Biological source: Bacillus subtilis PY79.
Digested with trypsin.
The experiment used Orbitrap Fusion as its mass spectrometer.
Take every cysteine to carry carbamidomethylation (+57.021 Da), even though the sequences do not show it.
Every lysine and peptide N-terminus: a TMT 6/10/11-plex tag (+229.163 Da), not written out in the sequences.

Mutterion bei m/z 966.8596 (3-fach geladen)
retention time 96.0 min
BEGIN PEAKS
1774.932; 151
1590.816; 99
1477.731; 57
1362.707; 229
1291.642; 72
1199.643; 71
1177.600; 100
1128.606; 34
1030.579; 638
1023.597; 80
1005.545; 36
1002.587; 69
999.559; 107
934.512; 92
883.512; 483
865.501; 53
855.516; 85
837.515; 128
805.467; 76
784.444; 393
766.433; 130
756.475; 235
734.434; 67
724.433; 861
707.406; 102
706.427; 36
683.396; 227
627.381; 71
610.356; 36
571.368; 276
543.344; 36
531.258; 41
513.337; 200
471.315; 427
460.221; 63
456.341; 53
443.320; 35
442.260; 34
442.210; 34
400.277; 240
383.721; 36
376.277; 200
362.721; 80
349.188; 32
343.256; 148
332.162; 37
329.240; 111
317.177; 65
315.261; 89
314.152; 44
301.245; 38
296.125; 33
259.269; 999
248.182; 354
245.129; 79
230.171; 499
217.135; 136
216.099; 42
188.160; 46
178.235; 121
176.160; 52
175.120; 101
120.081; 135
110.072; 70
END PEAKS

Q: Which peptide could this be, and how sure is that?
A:
#1 VAAPDTVFPFSQAESVWLPNHK: confident, 99%

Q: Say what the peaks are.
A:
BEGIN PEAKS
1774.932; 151 [?]
1590.816; 99 [?]
1477.731; 57 [?]
1362.707; 229 [?]
1291.642; 72 [?]
1199.643; 71 [?]
1177.600; 100 [?]
1128.606; 34 [?]
1030.579; 638 [b8]
1023.597; 80 [y6]
1005.545; 36 [?]
1002.587; 69 [a8]
999.559; 107 [?]
934.512; 92 [?]
883.512; 483 [b7]
865.501; 53 [b7-H2O]
855.516; 85 [a7]
837.515; 128 [y5]
805.467; 76 [?]
784.444; 393 [b6]
766.433; 130 [b6-H2O]
756.475; 235 [?]
734.434; 67 [?]
724.433; 861 [y4]
707.406; 102 [y4-NH3]
706.427; 36 [y4-H2O]
683.396; 227 [b5]
627.381; 71 [y3]
610.356; 36 [y3-NH3]
571.368; 276 [?]
543.344; 36 [?]
531.258; 41 [internal-PFSQA]
513.337; 200 [y2]
471.315; 427 [b3]
460.221; 63 [internal-PFSQ]
456.341; 53 [?]
443.320; 35 [a3]
442.260; 34 [?]
442.210; 34 [?]
400.277; 240 [b2]
383.721; 36 [?]
376.277; 200 [y1]
362.721; 80 [y4(2+)]
349.188; 32 [?]
343.256; 148 [?]
332.162; 37 [internal-PFS]
329.240; 111 [b1]
317.177; 65 [?]
315.261; 89 [?]
314.152; 44 [internal-PFS-H2O]
301.245; 38 [a1]
296.125; 33 [?]
259.269; 999 [?]
248.182; 354 [?]
245.129; 79 [internal-FP]
230.171; 499 [whole tag]
217.135; 136 [internal-FP-CO]
216.099; 42 [internal-SQ]
188.160; 46 [?]
178.235; 121 [?]
176.160; 52 [?]
175.120; 101 [?]
120.081; 135 [imm(F)]
110.072; 70 [imm(H)]
END PEAKS

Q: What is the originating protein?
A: Pyruvate dehydrogenase E1 component subunit beta (pdhB, P21882), residues 292 to 313.

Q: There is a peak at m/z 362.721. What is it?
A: At m/z 362.721 the ion is y4(2+), which denotes the last 4 residues (PNHK), charge 2+.

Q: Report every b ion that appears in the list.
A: b1, b2, b3, b5, b6, b7 and b8.

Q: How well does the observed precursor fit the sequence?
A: The mass error is +3.0 ppm, as the calculated m/z is 966.8567.